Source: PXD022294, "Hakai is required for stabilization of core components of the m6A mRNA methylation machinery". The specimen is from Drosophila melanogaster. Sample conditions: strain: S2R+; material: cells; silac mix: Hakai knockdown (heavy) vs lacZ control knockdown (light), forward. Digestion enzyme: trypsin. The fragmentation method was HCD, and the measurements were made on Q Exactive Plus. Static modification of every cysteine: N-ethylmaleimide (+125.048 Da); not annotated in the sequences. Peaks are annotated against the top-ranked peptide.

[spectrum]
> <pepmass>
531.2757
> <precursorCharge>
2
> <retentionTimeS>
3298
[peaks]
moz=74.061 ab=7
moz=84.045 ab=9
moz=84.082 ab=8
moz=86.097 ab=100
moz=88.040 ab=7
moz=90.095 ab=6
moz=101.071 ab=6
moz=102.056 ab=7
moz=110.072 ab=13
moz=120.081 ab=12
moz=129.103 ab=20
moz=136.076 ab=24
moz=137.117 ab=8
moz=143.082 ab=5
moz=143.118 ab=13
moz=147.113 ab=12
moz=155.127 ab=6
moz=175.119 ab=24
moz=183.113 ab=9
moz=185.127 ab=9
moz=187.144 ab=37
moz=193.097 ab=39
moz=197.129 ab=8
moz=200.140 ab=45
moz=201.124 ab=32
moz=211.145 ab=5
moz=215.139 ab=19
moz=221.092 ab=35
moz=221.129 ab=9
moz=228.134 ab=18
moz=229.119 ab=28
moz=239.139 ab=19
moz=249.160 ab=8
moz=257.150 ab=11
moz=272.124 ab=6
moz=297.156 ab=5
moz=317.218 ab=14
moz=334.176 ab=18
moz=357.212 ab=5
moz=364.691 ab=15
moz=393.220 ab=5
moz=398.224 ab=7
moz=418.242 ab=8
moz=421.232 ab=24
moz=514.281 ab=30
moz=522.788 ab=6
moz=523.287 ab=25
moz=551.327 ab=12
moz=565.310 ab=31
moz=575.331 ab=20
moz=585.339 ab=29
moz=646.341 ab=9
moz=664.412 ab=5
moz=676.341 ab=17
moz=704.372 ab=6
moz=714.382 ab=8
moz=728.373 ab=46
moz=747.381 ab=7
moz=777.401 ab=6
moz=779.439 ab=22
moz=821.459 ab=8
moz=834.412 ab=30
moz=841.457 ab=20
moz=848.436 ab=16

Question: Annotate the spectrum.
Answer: 175.12 y1 +R, 418.24 y3 +KD, 565.31 y4 +F, 728.37 y5 +Y, 364.69 y5²⁺, 841.46 y6 +L, 421.23 y6²⁺, 221.09 b2 +GY, 334.18 b3 +L, 193.10 a2, 84.08 Imm-K-NH3, 86.10 Imm-L/I, 88.04 Imm-D, 120.08 Imm-F, 136.08 Imm-Y

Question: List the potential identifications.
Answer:
  GYLYFKDR, probability 98%

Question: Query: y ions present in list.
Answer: y1, y3, y4, y5 and y6.